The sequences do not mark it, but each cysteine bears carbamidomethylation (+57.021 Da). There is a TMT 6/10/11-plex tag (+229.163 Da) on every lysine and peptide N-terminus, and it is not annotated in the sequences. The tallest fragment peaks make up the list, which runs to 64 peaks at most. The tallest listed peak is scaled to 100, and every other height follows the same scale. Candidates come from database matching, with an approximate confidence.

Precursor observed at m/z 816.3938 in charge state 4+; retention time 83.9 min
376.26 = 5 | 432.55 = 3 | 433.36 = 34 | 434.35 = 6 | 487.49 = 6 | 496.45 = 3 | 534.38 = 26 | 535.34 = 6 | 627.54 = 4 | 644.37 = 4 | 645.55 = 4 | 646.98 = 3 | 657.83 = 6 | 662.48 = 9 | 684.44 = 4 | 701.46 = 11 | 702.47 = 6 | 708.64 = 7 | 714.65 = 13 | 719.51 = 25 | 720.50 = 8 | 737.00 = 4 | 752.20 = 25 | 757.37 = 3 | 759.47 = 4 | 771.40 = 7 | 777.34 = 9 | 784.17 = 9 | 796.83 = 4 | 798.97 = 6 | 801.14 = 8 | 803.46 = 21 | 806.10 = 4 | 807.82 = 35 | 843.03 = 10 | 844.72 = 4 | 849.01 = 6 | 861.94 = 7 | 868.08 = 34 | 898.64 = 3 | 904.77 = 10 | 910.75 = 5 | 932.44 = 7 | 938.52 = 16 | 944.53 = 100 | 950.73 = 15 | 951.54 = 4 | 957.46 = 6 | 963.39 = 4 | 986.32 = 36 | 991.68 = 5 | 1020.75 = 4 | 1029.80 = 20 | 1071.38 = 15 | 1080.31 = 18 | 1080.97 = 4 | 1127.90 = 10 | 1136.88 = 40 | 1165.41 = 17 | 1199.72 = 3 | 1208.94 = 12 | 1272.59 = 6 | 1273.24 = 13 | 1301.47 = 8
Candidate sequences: {"QGTFCVDCETYHTAASTLGSQGQTGK": "fairly high"}
Chemical formula: C131[13C]8H218N36[15N]2O48S2
Calculated monoisotopic mass: 3261.5436 Da
Mass error: +0.8 ppm
Backbone bonds with an ion: 13 of 25
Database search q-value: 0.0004
Residues whose order the peaks leave open: Q1-T10, Y11-A14
Ion assignments: 376.26 y1, 433.36 y2, 434.35 y2 iso1, 496.45 y8++, 534.38 y3, 535.34 y3 iso1, 644.37 y4-H2O, 662.48 y4, 701.46 y5-H2O, 714.65 b10++, 719.51 y5, 720.50 y5 iso1, 950.73 b14++, 986.32 b15++, 991.68 y8, 1029.80 b16++, 1071.38 b17-H2O++ or b17-NH3++, 1080.31 b17++, 1136.88 b18++, 1165.41 b19++, 1208.94 b20++, 1272.59 b21++

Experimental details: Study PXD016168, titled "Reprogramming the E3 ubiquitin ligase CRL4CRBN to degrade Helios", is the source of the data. The sample was prepared from Homo sapiens. Sample conditions: run type: fraction series; strain: Jurkat; material: cells; health: T-cell acute lymphoblastic leukemia cell line; time: 4 hours; tmt channels: vehicle (DMSO) x3, ALV1 1 µM, ALV2 1 µM; fraction: 10. Digest: trypsin. The spectra come from Orbitrap Fusion Lumos, and fragmentation was by CID. Fragment m/z values are accurate only to about 0.5.